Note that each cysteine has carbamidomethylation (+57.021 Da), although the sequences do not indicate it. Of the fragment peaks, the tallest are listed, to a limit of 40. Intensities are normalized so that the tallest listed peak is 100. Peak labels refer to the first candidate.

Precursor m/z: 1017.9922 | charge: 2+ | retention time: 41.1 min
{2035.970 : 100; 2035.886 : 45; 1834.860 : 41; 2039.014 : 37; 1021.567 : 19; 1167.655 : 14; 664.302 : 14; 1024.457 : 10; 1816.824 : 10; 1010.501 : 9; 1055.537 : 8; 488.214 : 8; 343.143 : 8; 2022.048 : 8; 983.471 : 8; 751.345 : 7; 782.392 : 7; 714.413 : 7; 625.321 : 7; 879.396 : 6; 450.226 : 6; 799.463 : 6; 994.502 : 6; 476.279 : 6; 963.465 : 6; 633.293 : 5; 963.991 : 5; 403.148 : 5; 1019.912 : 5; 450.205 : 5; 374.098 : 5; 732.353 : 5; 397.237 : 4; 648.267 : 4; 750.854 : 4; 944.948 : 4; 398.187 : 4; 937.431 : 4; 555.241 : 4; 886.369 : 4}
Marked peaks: 450.226 y4 | 664.302 y6 +DV | 751.345 y7 +S | 937.431 y8 +W | 1024.457 y9 +S | 1834.860 y16 | 1816.824 y16-H2O | 994.502 b9-NH3 | 488.214 internal WSDV
Interpretation: SLPVVSQNWSWSDVTSDK
How sure: 90%
Molecular formula: C90H135N23O31
Error: +0.2 ppm
Matched intensity: 23%
Backbone bonds with an ion: 6 of 17
From protein: peptidylprolyl isomerase (CCNA_01654, A0A0H3C747)
Protein's organism: Caulobacter vibrioides
Observed mass: 2033.970 Da

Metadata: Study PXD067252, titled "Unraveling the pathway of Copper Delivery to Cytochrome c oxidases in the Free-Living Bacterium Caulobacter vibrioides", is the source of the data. Biological source: Caulobacter vibrioides NA1000. Conditions of this sample: strain: NA1000; material: whole cells. Protein cleavage by trypsin. The mass spectrometer used for acquisition was timsTOF Pro.